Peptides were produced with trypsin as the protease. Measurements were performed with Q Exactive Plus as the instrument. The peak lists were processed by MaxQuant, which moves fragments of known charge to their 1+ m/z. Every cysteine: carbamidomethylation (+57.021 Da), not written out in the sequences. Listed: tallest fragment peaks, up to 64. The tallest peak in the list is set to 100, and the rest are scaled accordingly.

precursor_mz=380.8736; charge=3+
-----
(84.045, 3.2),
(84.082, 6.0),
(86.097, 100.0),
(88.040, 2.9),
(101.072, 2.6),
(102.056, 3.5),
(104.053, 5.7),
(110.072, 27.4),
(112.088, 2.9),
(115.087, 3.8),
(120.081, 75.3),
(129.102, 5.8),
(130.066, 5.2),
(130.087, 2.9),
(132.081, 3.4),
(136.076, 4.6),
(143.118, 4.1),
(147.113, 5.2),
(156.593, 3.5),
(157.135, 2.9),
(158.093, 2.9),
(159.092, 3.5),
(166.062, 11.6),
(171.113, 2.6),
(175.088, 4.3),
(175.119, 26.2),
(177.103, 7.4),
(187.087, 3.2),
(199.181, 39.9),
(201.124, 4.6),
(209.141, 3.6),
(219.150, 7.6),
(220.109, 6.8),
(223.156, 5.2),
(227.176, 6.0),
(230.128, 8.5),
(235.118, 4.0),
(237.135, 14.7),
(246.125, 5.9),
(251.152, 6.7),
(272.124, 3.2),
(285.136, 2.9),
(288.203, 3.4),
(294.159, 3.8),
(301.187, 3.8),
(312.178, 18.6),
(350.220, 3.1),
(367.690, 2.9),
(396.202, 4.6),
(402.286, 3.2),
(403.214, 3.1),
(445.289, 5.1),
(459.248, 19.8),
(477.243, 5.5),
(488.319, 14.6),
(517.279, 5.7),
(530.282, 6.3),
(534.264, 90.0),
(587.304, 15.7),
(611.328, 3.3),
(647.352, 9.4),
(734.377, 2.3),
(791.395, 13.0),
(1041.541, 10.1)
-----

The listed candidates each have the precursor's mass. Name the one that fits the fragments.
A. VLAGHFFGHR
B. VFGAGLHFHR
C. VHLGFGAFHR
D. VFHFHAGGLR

VHLGFGAFHR, labeled C.

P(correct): 99%
Assignments:
- y1, 175.119
- y2, 312.178
- y2(2+), 156.593
- y3, 459.248
- y3(2+), 230.128
- y4, 530.282
- y5, 587.304
- y5(2+), 294.159
- y6, 734.377
- y6(2+), 367.690
- y7, 791.395
- y7(2+), 396.202
- y9, 1041.541
- b2, 237.135
- b3, 350.220
- b6, 611.328
- y1-17, 158.093
- a2, 209.141
- LG-28 internal, 143.118
- LG internal, 171.113
- HL-28 internal, 223.156
- HL internal, 251.152
- FH internal, 285.136
- L/I immonium, 86.097
- H immonium, 110.072
- R-17 immonium, 112.088
- F immonium, 120.081